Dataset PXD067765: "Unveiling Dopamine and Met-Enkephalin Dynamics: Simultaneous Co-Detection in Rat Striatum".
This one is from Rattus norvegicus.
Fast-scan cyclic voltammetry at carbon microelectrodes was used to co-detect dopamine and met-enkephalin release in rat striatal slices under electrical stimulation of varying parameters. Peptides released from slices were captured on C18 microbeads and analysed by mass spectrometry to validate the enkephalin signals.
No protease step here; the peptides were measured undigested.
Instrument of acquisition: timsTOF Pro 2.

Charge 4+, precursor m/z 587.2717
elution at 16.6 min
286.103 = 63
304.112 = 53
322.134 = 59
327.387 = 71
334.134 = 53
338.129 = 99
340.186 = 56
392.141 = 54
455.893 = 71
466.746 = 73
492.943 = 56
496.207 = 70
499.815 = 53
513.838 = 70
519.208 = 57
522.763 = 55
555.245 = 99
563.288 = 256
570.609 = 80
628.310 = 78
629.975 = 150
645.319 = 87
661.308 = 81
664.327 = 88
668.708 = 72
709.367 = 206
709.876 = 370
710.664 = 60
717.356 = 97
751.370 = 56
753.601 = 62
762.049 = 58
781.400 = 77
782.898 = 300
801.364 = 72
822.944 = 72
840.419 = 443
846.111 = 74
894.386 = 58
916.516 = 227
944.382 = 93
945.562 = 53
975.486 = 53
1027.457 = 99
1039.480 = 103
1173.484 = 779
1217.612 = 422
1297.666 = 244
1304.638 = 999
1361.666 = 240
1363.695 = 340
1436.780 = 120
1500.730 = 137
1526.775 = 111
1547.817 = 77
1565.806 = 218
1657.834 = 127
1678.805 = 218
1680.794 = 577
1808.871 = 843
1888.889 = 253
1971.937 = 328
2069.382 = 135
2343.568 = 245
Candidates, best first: {"SESAYEDFLSADDKALGRRSE": "99%"}
Mods: none
Precursor error: -8.3 ppm
Bonds covered: 10 of 20
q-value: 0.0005
Protein match: Microtubule-associated protein 1B (Map1b, P15205)
Protein positions: 1399-1419
Species: Rattus norvegicus
Order taken from the database: S1-E2, A11-D13, K14-E21
Fragment matches: 286.103 -> b3-H2O; 304.112 -> b3; 322.134 -> int SAY; 392.141 -> int EDF; 709.367 -> y13++; 710.664 -> y19+++; 782.898 -> y14++; 840.419 -> y15++; 916.516 -> y8; 1217.612 -> y11; 1304.638 -> y12; 1808.871 -> y16; 1971.937 -> y17